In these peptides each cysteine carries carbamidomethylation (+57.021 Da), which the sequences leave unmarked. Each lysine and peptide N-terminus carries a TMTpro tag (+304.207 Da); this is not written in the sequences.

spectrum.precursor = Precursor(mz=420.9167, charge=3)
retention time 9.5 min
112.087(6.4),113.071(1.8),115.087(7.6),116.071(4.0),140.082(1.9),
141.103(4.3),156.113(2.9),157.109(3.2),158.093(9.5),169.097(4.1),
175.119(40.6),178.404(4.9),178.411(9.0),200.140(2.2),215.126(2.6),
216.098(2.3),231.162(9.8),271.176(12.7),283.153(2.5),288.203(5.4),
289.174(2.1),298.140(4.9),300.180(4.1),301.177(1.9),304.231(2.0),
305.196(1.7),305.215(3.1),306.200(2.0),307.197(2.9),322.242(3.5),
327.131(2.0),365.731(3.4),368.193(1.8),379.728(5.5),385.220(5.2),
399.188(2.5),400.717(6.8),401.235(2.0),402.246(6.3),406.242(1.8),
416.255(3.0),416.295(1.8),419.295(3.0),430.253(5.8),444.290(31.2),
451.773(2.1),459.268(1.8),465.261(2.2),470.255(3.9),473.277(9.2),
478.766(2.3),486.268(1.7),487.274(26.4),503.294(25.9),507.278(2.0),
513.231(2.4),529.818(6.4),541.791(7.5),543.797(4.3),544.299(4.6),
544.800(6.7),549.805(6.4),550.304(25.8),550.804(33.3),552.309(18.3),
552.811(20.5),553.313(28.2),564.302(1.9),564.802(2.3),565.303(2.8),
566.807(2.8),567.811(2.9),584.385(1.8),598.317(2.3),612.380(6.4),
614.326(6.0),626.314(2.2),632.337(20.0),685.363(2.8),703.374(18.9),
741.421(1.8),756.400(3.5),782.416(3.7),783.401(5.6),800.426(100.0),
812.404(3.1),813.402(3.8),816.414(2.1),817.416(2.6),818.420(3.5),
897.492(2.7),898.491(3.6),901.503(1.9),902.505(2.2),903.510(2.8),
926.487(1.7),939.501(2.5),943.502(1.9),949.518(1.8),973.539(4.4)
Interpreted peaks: 175.119: y_1, 288.203: y_2, 402.246: y_3, 503.294: y_4, 632.337: y_5, 703.374: y_6, 800.426: y_7, 400.717: y_7++, 231.162: b_1++, 379.728: b_4++, 430.253: b_5++, 973.539: b_6, 487.274: b_6++, 157.109: y_1-H2O, 158.093: y_1-NH3, 271.176: y_2-NH3, 385.220: y_3-NH3, 486.268: y_4-NH3, 614.326: y_5-H2O, 685.363: y_6-H2O, 782.416: y_7-H2O, 783.401: y_7-NH3, 612.380: b_3-NH3, 306.200: b_3-H2O++, 741.421: b_4-NH3, 141.103: int. PA-CO, 169.097: int. PA, 216.098: int. TN, 298.140: int. PAE, 399.188: int. PAET, 513.231: int. PAETN, 626.314: int. PAETNL, 112.087: imm. R-NH3, 305.215: tag ion
Top hit: RPAETNLR
Confidence: very high, 99%
Lower-ranked matches: none found
Modifications: only the fixed ones
Precursor error: +0.9 ppm
Cleavages seen: 7 of 7
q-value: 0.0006
From protein: Glutamine synthetase (GLUL, P15104)
Protein positions: 107-114
Protein's organism: Homo sapiens
Measured neutral mass: 1259.728 Da
Residues the ladder does not order: none

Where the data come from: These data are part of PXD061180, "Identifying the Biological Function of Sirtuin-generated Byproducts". Sample from Homo sapiens. Sample conditions: strain: HCT116; material: cell lysate; extract: soluble fraction after 48-58 °C heat gradient; multiplexed treatments: water control, O-acetyl-ADP-ribose, ADP-ribose, nicotinamide, NAD, AMP (1 mM each). Peptides were produced with trypsin as the protease. MS2 spectra: HCD, acquired on Orbitrap Fusion Lumos.